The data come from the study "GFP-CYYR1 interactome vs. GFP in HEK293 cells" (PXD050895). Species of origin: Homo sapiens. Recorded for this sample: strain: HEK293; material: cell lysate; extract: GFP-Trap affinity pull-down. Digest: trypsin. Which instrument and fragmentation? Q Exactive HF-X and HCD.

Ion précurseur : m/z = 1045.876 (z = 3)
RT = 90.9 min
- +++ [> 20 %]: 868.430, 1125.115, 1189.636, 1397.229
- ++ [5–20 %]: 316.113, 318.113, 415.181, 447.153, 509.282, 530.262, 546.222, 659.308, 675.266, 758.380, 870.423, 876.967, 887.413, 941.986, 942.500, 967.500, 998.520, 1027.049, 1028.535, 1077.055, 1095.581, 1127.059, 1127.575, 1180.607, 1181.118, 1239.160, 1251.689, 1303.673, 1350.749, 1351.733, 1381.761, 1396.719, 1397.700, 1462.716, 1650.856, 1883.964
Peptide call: VIMGEEVEPVGLMTGSGVVGVKVPQFSFSR (confidence 90%)
Chemical formula: C140H227N35O42S2 | Calculated monoisotopic mass: 3134.6144 Da | Bonds covered: 13 of 29 | Taxon: Homo sapiens | Observed mass: 3134.606 Da | Stretches of unproven order: V1-M3, G4-E5, P9-V10, M13-V18, G20-V21, P24-R30
Peak assignments: y7 at 868.430 | y8 at 967.500 | y9 at 1095.581 | y11 at 1251.689 | y12 at 1350.749 | y18++ at 941.986 | y19++ at 998.520 | y20++ at 1027.049 | y22++ at 1125.115 | y23++ at 1189.636 | y24++ at 1239.160 | y25++ at 1303.673 | y27++ at 1396.719 | b5 at 530.262 | b6 at 659.308 | b7 at 758.380 | b8 at 887.413 | y23-H2O++ at 1180.607 | y23-NH3++ at 1181.118 | internal GEE at 316.113 | internal MGE at 318.113 | internal GEEV at 415.181 | internal MGEE at 447.153 | y27++ M+1 at 1397.229